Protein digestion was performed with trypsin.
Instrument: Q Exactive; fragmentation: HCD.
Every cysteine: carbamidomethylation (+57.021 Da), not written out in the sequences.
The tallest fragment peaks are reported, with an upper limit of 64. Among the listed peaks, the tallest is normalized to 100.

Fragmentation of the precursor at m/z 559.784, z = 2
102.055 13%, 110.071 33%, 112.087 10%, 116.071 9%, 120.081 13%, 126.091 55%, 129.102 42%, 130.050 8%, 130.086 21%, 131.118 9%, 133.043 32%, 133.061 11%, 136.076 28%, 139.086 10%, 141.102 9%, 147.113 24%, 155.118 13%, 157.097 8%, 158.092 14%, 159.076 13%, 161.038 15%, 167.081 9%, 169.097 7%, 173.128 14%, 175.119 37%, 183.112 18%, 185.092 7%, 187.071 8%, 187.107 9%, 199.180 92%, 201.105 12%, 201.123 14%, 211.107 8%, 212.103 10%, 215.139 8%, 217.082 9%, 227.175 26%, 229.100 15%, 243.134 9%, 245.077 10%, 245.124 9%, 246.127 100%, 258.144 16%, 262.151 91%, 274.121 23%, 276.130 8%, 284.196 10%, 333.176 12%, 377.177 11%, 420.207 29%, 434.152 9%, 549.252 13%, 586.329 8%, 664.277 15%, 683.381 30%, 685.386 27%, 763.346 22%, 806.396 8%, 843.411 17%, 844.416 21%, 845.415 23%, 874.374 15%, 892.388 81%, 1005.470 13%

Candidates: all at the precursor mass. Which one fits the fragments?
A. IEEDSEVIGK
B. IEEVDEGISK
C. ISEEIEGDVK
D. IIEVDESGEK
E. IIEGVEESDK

IIEVDESGEK, labeled D. Matched b and y ion counts: 3 for A, 3 for B, 3 for C, 10 for D and 5 for E.

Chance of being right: 0.99
Ions assigned: 199.18 a2, 892.39 y8, 129.10 y1-H2O, 420.21 y4, 227.18 b2, 147.11 y1, 763.35 y7, 130.09 y1-NH3, 843.41 b8, 258.14 y2-H2O, 664.28 y6, 874.37 y8-H2O, 102.06 imm. E, 1005.47 y9, 549.25 y5, 333.18 y3